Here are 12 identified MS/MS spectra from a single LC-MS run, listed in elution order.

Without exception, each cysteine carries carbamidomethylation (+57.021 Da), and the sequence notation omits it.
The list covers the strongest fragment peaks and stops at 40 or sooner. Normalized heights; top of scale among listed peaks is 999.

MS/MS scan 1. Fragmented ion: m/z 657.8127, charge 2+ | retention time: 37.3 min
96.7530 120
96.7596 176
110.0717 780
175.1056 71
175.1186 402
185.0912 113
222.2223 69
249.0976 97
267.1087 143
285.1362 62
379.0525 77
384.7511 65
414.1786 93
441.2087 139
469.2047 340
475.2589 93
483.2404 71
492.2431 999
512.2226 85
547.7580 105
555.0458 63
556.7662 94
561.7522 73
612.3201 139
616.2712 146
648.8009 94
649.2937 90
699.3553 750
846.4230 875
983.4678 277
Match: TTEHFSHNSVR
Confidence: near certain, 99%
PTMs: none
Intensity explained: 92%
Annotated peaks: 175.1186 y1, 475.2589 y4, 612.3201 y5, 699.3553 y6, 846.4230 y7, 983.4678 y8, 492.2431 y8++, 556.7662 y9++, 469.2047 b4, 616.2712 b5, 483.2404 y8-H2O++, 547.7580 y9-H2O++, 185.0912 b2-H2O, 512.2226 b9-H2O++, 561.7522 b10-H2O++, 175.1056 a2, 441.2087 a4, 648.8009 precursor-H2O++, 649.2937 precursor-NH3++, 249.0976 internal EH-H2O, 267.1087 internal EH, 285.1362 internal HF, 414.1786 internal EHF, 110.0717 imm H

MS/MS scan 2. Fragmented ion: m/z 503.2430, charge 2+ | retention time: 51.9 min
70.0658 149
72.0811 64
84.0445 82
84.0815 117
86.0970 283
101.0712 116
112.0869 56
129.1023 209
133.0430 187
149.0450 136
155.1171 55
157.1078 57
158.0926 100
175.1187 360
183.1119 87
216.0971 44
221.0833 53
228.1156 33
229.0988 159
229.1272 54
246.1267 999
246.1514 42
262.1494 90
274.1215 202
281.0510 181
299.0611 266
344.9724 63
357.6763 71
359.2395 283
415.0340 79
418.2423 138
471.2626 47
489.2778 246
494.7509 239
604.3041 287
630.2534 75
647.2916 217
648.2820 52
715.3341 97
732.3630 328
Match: CLQDAGVSR
Confidence: near certain, 99%
PTMs: only the fixed ones
Intensity explained: 60%
Annotated peaks: 175.1187 y1, 262.1494 y2, 418.2423 y4, 489.2778 y5, 604.3041 y6, 732.3630 y7, 274.1215 b2, 157.1078 y1-H2O, 158.0926 y1-NH3, 471.2626 y5-H2O, 715.3341 y7-NH3, 357.6763 y7-H2O++, 133.0430 a1, 246.1267 a2, 72.0811 imm V, 84.0445 imm Q-NH3, 86.0970 imm L/I, 101.0712 imm Q, 112.0869 imm R-NH3

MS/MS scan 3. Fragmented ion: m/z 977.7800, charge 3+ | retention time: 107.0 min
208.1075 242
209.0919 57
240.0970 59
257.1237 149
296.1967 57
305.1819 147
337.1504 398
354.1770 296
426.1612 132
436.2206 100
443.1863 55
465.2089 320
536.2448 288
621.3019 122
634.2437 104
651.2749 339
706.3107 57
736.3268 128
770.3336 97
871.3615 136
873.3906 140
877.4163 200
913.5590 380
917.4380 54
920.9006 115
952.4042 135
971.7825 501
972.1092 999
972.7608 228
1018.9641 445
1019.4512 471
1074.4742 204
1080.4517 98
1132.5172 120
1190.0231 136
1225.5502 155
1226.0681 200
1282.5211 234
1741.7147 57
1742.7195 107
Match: QPQQADVQPVVSDEKSDQTDDANMSAK
Confidence: near certain, 99%
PTMs: none
Intensity explained: 79%
Annotated peaks: 305.1819 y3, 436.2206 y4, 621.3019 y6, 736.3268 y7, 952.4042 y9, 1080.4517 y10, 1282.5211 y12, 770.3336 y14++, 1741.7147 y16, 871.3615 y16++, 920.9006 y17++, 1018.9641 y19++, 1132.5172 y21++, 1190.0231 y22++, 1225.5502 y23++, 354.1770 b3, 1074.4742 y20-NH3++, 208.1075 b2-H2O, 209.0919 b2-NH3, 337.1504 b3-NH3, 465.2089 b4-NH3, 536.2448 b5-NH3, 651.2749 b6-NH3, 877.4163 b8-H2O, 917.4380 b17-H2O++, 971.7825 precursor-H2O+++, 972.1092 precursor-NH3+++, 257.1237 internal QQ, 296.1967 internal PVV, 443.1863 internal QQAD, 1742.7195 y16 iso1

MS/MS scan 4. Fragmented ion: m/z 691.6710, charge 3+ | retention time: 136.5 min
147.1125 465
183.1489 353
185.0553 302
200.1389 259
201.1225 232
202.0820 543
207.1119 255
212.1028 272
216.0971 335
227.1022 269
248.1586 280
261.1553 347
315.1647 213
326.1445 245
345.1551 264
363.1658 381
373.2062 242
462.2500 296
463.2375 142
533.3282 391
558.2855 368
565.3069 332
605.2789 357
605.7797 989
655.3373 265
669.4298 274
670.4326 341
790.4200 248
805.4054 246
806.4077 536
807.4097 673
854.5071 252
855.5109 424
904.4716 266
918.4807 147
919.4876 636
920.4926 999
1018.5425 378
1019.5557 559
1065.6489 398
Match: IAQENVSESPNNVTQSLDK
Confidence: very likely, 90%
PTMs: none
Intensity explained: 13%
Annotated peaks: 147.1125 y1, 462.2500 y4, 790.4200 y7, 904.4716 y8, 558.2855 y10++, 655.3373 b6

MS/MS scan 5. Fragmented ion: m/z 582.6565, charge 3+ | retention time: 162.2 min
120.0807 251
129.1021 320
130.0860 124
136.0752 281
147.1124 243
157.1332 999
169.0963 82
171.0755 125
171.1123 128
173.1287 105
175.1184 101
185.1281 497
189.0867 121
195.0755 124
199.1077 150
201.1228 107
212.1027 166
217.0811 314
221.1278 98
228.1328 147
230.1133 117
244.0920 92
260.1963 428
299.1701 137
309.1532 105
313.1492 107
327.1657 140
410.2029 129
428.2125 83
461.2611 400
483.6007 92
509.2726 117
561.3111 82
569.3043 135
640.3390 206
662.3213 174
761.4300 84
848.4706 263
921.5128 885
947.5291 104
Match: AINPTQTVPAIAHGDLK
Confidence: near certain, 99%
PTMs: none
Intensity explained: 69%
Annotated peaks: 147.1124 y1, 260.1963 y2, 569.3043 y5, 640.3390 y6, 921.5128 y9, 461.2611 y9++, 185.1281 b2, 299.1701 b3, 129.1021 y1-H2O, 130.0860 y1-NH3, 157.1332 a2, 169.0963 internal PA, 171.1123 internal PT-CO, 173.1287 internal TV-CO, 199.1077 internal PT, 201.1228 internal TV, 212.1027 internal NP, 228.1328 internal IN, 230.1133 internal TQ, 309.1532 internal PTQ-H2O, 313.1492 internal NPT, 327.1657 internal PTQ, 428.2125 internal PTQT

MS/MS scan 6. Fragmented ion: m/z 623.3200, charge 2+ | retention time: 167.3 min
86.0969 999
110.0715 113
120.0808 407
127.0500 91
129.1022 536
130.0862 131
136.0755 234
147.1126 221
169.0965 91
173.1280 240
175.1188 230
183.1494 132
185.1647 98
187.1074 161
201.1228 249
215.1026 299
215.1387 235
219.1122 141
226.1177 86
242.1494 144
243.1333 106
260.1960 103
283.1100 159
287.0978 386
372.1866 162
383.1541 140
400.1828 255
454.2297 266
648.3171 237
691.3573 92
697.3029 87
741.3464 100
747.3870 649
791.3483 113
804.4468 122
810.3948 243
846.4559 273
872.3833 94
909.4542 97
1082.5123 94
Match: EILVDTDDGIR
Confidence: very likely, 90%
PTMs: none
Intensity explained: 20%
Annotated peaks: 175.1188 y1, 791.3483 y7, 243.1333 b2, 215.1387 a2, 86.0969 imm L/I

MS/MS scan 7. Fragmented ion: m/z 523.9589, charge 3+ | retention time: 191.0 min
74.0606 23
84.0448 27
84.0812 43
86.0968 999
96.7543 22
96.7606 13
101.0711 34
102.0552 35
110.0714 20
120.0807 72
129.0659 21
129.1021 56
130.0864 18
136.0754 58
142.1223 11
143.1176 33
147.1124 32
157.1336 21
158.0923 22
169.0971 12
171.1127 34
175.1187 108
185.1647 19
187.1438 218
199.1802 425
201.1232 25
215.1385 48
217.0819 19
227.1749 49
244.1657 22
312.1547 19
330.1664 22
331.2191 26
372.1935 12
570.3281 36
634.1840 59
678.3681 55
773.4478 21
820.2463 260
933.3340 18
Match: TITDLVALPAEDRR
Confidence: very likely, 90%
PTMs: none
Intensity explained: 57%
Annotated peaks: 175.1187 y1, 331.2191 y2, 372.1935 y6++, 570.3281 y10++, 678.3681 y12++, 215.1385 b2, 158.0923 y1-NH3, 74.0606 a1, 187.1438 a2, 143.1176 internal VA-CO, 169.0971 internal PA, 171.1127 internal VA, 217.0819 internal TD, 312.1547 internal ITD-H2O, 330.1664 internal ITD, 84.0448 imm E-H2O, 86.0968 imm L/I, 102.0552 imm E

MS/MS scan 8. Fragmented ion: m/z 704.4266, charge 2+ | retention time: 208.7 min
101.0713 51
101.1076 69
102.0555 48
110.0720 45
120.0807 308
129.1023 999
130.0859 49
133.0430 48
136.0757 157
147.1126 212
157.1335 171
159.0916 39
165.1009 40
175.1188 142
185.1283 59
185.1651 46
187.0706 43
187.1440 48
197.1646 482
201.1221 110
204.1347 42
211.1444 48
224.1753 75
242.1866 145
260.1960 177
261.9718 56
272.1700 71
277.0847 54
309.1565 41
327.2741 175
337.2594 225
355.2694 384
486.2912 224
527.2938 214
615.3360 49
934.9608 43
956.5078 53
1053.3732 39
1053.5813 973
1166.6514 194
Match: KIIPLLDEPELK
Confidence: near certain, 99%
PTMs: none
Intensity explained: 63%
Annotated peaks: 147.1126 y1, 260.1960 y2, 486.2912 y4, 615.3360 y5, 1053.5813 y9, 527.2938 y9++, 242.1866 b2, 355.2694 b3, 129.1023 y1-H2O, 130.0859 y1-NH3, 224.1753 b2-H2O, 337.2594 b3-H2O, 101.1076 a1, 327.2741 a3, 211.1444 internal IP, 102.0555 imm E

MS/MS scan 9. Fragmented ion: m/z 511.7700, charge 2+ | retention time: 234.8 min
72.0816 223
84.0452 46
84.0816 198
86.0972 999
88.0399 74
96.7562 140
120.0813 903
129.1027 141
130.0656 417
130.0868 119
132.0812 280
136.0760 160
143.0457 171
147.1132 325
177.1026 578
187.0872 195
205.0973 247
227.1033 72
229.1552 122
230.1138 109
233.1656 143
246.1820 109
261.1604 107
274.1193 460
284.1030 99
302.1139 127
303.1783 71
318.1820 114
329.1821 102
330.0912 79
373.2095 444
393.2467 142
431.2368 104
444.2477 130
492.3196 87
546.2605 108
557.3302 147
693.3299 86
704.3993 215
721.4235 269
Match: DWTQVFVK
Confidence: near certain, 99%
PTMs: none
Intensity explained: 43%
Annotated peaks: 147.1132 y1, 246.1820 y2, 393.2467 y3, 492.3196 y4, 721.4235 y6, 302.1139 b2, 129.1027 y1-H2O, 130.0868 y1-NH3, 229.1552 y2-NH3, 704.3993 y6-NH3, 284.1030 b2-H2O, 88.0399 a1, 274.1193 a2, 329.1821 internal TQV, 72.0816 imm V, 84.0452 imm Q-NH3, 84.0816 imm K-NH3, 120.0813 imm F
Probably co-isolated: GFLFLAPEK (2+, m/z 511.29): 205.0973 b2, 318.1820 b3, 373.2095 y3, 444.2477 y4, 557.3302 y5

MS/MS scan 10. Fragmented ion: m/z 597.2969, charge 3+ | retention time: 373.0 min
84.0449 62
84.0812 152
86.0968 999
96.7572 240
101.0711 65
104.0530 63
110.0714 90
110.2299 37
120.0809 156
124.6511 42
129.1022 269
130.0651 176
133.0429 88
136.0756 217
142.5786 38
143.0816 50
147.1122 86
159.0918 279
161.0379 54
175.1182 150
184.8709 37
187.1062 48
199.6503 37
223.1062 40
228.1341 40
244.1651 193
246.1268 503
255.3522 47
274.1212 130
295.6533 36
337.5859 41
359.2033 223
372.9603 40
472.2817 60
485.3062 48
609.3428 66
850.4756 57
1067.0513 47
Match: CLYSMADVQLHLPSR
Confidence: very likely, 90%
PTMs: only the fixed ones
Intensity explained: 56%
Annotated peaks: 175.1182 y1, 359.2033 y3, 472.2817 y4, 609.3428 y5, 850.4756 y7, 274.1212 b2, 228.1341 y4-NH3++, 133.0429 a1, 246.1268 a2, 84.0449 imm Q-NH3, 86.0968 imm L/I, 101.0711 imm Q, 104.0530 imm M, 110.0714 imm H, 136.0756 imm Y

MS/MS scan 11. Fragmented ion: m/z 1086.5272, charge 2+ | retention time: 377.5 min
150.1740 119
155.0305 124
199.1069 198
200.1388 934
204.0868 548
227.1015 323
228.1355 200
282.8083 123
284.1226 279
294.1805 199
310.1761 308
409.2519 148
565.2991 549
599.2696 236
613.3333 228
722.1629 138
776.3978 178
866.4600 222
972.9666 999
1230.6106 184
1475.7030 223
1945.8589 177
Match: NLPEGSVENVEEVYGFVYK
Confidence: very likely, 90%
PTMs: none
Intensity explained: 62%
Annotated peaks: 310.1761 y2, 613.3333 y5, 776.3978 y6, 1475.7030 y12, 972.9666 y17++, 228.1355 b2, 200.1388 a2, 199.1069 internal PE-CO, 227.1015 internal PE, 284.1226 internal PEG, 599.2696 internal PEGSVE

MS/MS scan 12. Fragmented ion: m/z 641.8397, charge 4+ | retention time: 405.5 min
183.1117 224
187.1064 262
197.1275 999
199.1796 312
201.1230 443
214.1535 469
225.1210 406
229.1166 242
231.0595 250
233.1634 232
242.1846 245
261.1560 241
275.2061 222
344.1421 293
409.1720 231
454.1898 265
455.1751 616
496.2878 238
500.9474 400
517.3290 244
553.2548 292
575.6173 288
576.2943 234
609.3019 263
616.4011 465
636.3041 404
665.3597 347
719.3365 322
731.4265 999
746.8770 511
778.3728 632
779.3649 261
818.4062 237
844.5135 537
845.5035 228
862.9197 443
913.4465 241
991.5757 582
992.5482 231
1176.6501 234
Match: QLDDVPEHIQNVGQFLDVELKK
Confidence: very likely, 90%
PTMs: none
Intensity explained: 70%
Annotated peaks: 275.2061 y2, 517.3290 y4, 616.4011 y5, 731.4265 y6, 844.5135 y7, 991.5757 y8, 496.2878 y8++, 1176.6501 y10, 665.3597 y17+++, 225.1210 b2-NH3, 454.1898 b4-H2O, 455.1751 b4-NH3, 553.2548 b5-H2O, 779.3649 b7-H2O, 636.3041 b11-H2O++, 778.3728 b14-H2O++, 214.1535 a2, 197.1275 internal VP, 201.1230 internal LD-CO, 229.1166 internal LD, 231.0595 internal DD, 233.1634 internal FL-CO, 242.1846 internal LK, 261.1560 internal FL, 344.1421 internal LDD

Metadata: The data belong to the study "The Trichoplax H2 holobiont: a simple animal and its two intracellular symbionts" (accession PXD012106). This one is from Trichoplax sp. H2. The sample: material: whole animals. Cleaved with trypsin. The mass spectrometer used was Q Exactive, with HCD as the fragmentation method.